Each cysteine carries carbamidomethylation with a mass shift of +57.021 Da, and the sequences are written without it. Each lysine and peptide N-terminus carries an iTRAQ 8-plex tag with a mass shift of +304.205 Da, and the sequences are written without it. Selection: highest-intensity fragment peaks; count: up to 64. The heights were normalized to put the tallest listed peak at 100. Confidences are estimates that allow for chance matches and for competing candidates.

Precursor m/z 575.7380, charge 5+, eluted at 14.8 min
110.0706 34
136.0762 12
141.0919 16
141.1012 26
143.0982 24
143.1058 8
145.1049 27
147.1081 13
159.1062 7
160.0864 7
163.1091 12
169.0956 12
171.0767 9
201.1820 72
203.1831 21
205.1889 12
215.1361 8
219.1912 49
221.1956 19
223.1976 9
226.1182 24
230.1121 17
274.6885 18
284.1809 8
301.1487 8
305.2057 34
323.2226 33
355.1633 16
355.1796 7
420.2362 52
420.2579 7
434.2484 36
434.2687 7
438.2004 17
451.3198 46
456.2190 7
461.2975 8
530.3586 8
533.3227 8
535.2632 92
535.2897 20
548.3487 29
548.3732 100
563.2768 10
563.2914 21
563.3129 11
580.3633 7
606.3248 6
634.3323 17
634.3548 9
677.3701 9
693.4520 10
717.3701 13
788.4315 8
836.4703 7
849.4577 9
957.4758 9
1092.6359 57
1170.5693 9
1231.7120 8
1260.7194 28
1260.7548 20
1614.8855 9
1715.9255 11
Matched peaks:
274.6885,y_2++
301.1487,TQA internal
434.2484,b_1+
451.3198,y_1+
530.3586,y_2-H2O+
535.2897,a_2+
548.3732,y_2+
563.2914,b_2+
580.3633,y_8++
849.4577,b_10-H2O++
1092.6359,b_4+
1260.7548,b_6+
1614.8855,b_9+
1715.9255,b_10+
Matches: {"EEPKPAPQETLVTQAVPK": 0.90}
Formula: C108[13C]21H216N31[15N]3O38; Error: -3.3 ppm; Bond coverage: 8 of 17; Measured neutral mass: 2873.654 Da; Order taken from the database: P3-K4, P5-A6, P7-E9, L11-V16

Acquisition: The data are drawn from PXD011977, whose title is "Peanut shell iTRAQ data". The sample originates from Arachis hypogaea. Enzyme used for proteolysis: trypsin. Instrument = TripleTOF 5600.